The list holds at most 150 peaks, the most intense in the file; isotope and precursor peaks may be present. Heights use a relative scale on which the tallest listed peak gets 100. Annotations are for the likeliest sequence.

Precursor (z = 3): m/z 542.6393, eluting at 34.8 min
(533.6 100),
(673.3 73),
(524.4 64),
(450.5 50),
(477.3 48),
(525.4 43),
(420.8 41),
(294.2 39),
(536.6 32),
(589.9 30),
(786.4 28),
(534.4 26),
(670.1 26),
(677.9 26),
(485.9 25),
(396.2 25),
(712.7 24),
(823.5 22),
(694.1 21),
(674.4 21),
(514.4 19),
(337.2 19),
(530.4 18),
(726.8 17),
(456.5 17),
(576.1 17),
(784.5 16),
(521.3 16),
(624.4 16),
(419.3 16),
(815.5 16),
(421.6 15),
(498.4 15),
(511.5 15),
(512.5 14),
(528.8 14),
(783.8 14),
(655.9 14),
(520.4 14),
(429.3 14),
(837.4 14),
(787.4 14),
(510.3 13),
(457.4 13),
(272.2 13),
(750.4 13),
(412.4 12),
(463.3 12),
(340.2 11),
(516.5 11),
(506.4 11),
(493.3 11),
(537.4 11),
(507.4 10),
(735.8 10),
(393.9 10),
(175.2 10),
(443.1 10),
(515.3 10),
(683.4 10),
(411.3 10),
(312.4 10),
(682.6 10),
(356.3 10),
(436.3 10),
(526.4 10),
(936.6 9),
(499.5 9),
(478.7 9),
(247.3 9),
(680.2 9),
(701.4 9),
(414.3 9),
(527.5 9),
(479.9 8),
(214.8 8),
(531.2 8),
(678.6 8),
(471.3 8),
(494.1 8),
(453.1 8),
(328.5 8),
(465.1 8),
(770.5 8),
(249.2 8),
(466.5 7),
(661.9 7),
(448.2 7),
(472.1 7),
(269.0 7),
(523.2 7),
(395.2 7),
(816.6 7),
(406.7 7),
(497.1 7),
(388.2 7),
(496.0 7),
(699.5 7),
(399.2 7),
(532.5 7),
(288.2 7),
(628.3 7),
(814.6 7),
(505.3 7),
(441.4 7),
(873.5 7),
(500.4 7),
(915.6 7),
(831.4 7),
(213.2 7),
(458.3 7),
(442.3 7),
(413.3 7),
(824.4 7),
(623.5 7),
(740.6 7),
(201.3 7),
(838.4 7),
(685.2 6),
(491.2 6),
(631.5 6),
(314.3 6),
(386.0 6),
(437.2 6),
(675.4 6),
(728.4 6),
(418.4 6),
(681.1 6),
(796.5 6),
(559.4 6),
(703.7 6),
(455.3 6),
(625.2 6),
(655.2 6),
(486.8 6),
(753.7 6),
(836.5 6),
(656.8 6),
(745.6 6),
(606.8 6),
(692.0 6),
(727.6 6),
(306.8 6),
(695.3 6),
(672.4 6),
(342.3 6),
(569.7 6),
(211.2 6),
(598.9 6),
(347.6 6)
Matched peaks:
m/z 175.2: y1 +R
m/z 288.2: y2 +L
m/z 448.2: y3 +C(+57.02)
m/z 576.1: y4 +Q
m/z 673.3: y5 +P
m/z 786.4: y6 +L
m/z 915.6: y7 +E
m/z 677.9: y11++
m/z 272.2: b2 +RD
m/z 214.8: b3++ +R
m/z 356.3: b6++ +VLA
m/z 420.8: b7++ +E
m/z 477.3: b8++ +L
m/z 589.9: b10++ +PQ
m/z 670.1: b11++ +C(+57.02)
m/z 510.3: b4-NH3
m/z 536.6: precursor-H2O+++
m/z 674.4: y5 M+1
m/z 787.4: y6 M+1
Call: RDRVLAELPQC(+57.02)LR
Estimated confidence: very high, 99%
Chemical formula: C68H120N24O20S | Calculated mass: 1624.8831 Da | Share of listed intensity explained: 22% | Neutral mass: 1624.896 Da | Order taken from the database: R1-D2, V4-A6

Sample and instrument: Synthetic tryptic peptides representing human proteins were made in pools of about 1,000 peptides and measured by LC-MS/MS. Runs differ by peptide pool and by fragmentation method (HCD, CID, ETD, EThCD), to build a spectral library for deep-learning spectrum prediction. The sample: run type: standard; material: synthetic tryptic peptide pool. Which instrument and fragmentation? Orbitrap Fusion ETD and CID. Fragment masses are of low resolution, good to about 0.5 m/z. Material: synthetic peptides.